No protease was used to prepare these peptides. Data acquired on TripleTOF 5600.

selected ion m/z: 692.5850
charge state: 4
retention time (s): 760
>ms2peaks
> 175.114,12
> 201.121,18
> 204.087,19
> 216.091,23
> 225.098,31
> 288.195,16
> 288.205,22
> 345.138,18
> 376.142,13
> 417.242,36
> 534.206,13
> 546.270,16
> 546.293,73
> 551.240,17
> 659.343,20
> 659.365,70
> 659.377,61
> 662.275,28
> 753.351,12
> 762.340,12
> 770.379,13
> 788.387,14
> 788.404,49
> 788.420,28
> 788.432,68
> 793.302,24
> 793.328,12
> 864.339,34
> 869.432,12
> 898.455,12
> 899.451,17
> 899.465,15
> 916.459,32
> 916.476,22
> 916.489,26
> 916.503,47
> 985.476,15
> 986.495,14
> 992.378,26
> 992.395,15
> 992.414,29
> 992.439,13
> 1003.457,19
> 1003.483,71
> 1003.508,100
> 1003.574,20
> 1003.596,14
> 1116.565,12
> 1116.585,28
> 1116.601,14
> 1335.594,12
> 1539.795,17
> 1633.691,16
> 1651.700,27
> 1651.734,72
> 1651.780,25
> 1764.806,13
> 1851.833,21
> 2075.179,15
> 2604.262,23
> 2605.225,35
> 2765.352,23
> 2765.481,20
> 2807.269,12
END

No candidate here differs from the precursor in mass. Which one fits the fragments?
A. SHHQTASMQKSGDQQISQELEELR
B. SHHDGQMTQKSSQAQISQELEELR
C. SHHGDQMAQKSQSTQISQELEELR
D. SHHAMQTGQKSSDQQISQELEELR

Answer: C
Matches (b and y ions) = 16 for A, 18 for B, 21 for C and 16 for D.

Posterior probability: 99%
Peak annotations: 175.11 is y1 | 201.12 is internal IS | 225.10 is b2 | 288.21 is y2 | 345.14 is internal SQE | 417.24 is y3 | 534.21 is b5 | 546.29 is y4 | 551.24 is b15+++ | 659.38 is y5 | 662.28 is b6 | 753.35 is b14-H2O++ | 762.34 is b14++ | 788.42 is y6 | 793.30 is b7 | 864.34 is b8 | 898.46 is y7-H2O | 899.45 is y7-NH3 | 916.48 is y7 | 985.48 is y8-H2O | 986.50 is y8-NH3 | 992.40 is b9 | 1003.51 is y8 | 1116.59 is y9 | 1335.59 is b12 | 1633.69 is b15-H2O | 1651.73 is b15 | 1764.81 is b16 | 1851.83 is b17